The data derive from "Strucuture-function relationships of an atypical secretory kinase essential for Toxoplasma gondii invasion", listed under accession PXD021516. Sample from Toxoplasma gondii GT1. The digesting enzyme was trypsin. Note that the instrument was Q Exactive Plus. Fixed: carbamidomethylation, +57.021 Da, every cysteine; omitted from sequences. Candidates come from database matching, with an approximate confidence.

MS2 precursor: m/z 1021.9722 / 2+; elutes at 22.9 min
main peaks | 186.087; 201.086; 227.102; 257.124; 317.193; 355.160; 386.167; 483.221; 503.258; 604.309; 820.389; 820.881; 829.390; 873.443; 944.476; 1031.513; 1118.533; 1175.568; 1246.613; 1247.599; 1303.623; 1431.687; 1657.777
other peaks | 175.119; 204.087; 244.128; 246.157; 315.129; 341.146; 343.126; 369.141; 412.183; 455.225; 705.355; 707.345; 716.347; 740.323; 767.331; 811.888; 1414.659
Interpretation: ANAEPEQGAGSSAPATTADAAR
Reliability: 99%
Calculated mass: 2041.9301 Da
Cleavages seen: 18 of 21
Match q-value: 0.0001
From protein: PCI domain-containing protein (TGGT1_292220, A0A125YZM3)
Measured neutral mass: 2041.930 Da
Residues the ladder does not order: A1-N2, P14-A15, A18-D19
Fragment annotation: y9 = 873.443, y18++ = 829.390, y13 = 1175.568, y15 = 1303.623, y18 = 1657.777, int. PEQ = 355.160, b2 = 186.087, b3 = 257.124, int. EP = 227.102, y3 = 317.193, y11 = 1031.513, y14 = 1246.613, y18-NH3++ = 820.881, y10 = 944.476, y12 = 1118.533, b4 = 386.167, y6 = 604.309, y16 = 1431.687, b5 = 483.221, y18-H2O++ = 820.389, int. AE = 201.086, y5 = 503.258, y1 = 175.119, b4-NH3 = 369.141, int. NAEP = 412.183, b7 = 740.323, y7 = 705.355, y16-NH3 = 1414.659, int. NAE = 315.129, y16-H2O++ = 707.345, a5 = 455.225, y16++ = 716.347, y2 = 246.157